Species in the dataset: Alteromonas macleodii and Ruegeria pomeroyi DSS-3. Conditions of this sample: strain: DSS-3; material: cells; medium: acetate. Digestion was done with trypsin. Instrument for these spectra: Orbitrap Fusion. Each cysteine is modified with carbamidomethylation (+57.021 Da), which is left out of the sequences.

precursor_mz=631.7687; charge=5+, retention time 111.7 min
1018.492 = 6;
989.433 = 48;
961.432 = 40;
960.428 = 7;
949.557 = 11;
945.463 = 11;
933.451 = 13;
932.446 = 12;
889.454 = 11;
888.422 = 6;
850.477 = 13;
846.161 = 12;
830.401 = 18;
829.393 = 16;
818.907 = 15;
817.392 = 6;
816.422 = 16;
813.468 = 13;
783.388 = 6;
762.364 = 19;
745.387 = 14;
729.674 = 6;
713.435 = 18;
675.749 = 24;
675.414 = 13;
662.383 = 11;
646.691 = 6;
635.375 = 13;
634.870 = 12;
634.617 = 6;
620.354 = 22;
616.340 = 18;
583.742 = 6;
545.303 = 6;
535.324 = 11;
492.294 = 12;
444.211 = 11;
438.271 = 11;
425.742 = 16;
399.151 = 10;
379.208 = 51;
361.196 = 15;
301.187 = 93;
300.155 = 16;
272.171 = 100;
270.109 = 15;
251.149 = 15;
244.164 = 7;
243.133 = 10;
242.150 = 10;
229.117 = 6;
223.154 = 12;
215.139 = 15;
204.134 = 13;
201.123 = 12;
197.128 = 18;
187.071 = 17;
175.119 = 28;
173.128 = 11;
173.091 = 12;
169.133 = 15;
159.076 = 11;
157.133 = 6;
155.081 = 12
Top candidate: LQHIQPGDEIILRPKPVGTLVHDALLPGK (prob. 90%)
Calculated monoisotopic mass: 3153.8026 Da
Matched intensity: 34%
Cleavages seen: 12 of 28
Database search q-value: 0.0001
Source protein: ferredoxin--NADP(+) reductase (SPO2637, Q5LQ59)
Position in protein: 96-124
Order taken from the database: L1-Q2, G7-D8, I11-L20, H22-L26, G28-K29
Assigned peaks:
* 204.13 = y2
* 242.15 = b2
* 270.11 = int PGD
* 300.16 = int DAL
* 301.19 = y3
* 361.20 = b3-H2O
* 379.21 = b3
* 399.15 = int PGDE
* 425.74 = y8^2
* 492.29 = b4
* 620.35 = b5
* 675.41 = y19^3
* 675.75 = y19^3+i
* 813.47 = y23^3
* 850.48 = y8
* 889.45 = b8
* 949.56 = y9
* 1018.49 = b9